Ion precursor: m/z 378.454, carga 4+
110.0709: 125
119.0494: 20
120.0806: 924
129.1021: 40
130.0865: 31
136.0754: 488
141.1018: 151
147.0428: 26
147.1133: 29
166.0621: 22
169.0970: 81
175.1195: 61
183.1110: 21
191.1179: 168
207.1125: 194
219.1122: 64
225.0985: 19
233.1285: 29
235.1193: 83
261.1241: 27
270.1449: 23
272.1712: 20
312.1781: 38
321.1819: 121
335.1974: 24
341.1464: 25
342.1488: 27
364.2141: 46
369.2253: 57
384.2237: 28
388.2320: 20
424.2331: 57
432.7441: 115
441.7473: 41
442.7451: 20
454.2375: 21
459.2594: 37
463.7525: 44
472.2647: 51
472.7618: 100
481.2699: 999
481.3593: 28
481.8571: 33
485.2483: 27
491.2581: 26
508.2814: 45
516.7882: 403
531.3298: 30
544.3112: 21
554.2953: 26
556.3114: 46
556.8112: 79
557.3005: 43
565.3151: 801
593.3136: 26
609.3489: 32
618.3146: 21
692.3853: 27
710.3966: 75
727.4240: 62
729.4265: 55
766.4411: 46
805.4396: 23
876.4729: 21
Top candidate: FAYPAPHTTRPPR
Posterior probability: 0.99
Next best: none
PTMs: none
Molecular formula: C70H103N21O17
Theoretical neutral mass: 1509.7841 Da
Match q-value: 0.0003
Observed mass: 1509.787 Da
Residues the ladder does not order: F1-A2, T8-R10
Fragment matches: {"110.07": "immonium H", "120.08": "immonium F", "136.08": "immonium Y", "141.10": "int(PA-CO)", "169.10": "int(PA)", "175.12": "y1", "191.12": "a2", "219.11": "b2", "233.13": "int(YP-CO)", "235.12": "int(PH)", "261.12": "int(YP)", "272.17": "y2", "321.18": "y8^3", "364.21": "y6^2", "369.23": "y3", "424.23": "y7-NH3^2", "432.74": "y7^2", "472.26": "y8-H2O^2", "472.76": "y8-NH3^2", "481.27": "y8^2", "508.28": "y9-NH3^2", "516.79": "y9^2", "556.31": "y10-H2O^2", "565.32": "y10^2", "593.31": "int(PHTTR)", "609.35": "y5-NH3", "710.40": "y6-NH3", "727.42": "y6"}

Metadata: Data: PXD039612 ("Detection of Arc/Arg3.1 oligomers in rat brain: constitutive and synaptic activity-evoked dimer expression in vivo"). The sample under study is from Rattus norvegicus. Digestion enzyme: trypsin. Acquired on Orbitrap Exploris 480 with HCD.